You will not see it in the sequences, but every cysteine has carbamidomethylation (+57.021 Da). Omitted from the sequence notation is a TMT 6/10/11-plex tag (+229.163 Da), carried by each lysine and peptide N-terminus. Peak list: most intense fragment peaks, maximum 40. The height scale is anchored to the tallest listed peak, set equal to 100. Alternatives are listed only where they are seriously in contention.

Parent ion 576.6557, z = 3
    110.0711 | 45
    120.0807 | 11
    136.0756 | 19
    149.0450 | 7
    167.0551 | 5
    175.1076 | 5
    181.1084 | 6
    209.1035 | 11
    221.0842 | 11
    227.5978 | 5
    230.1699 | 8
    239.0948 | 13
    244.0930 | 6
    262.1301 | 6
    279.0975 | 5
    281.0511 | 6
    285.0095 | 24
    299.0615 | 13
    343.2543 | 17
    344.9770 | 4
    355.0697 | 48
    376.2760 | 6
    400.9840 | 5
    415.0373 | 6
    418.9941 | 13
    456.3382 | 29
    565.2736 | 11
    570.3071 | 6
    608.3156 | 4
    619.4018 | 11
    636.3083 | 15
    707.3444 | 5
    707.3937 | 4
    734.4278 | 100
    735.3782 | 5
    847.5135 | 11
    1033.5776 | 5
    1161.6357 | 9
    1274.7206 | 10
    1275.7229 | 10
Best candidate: LLYDLADQLHAAVG (99%)
Modified residues: only the fixed ones; Formula: C76[13C]4H127N18[15N]O23; Calculated mass: 1726.9457 Da; Error: -0.2 ppm; Bonds covered: 9 of 13; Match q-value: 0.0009; Precursor neutral mass: 1726.945 Da; Specificity: one end was not made by the enzyme; Stretches of unproven order: A6-D7, H10-A12, V13-G14
Peak labels: 110.0711: immonium H, 136.0756: immonium Y, 175.1076: y2, 181.1084: int HA-28, 209.1035: int HA, 230.1699: tag ion, 244.0930: int DQ, 279.0975: int YD, 343.2543: b1, 456.3382: b2, 619.4018: b3, 734.4278: b4, 847.5135: b5, 1033.5776: b7, 1161.6357: b8, 1274.7206: b9, 1275.7229: b9 M+1

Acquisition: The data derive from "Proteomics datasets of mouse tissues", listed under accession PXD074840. Sample source (organism): Mus musculus. Recorded for this sample: strain: C57BL/6N; sex: male and female mixed in TMT set. Protease used: trypsin. Recorded with HCD fragmentation (instrument: Orbitrap Exploris 240).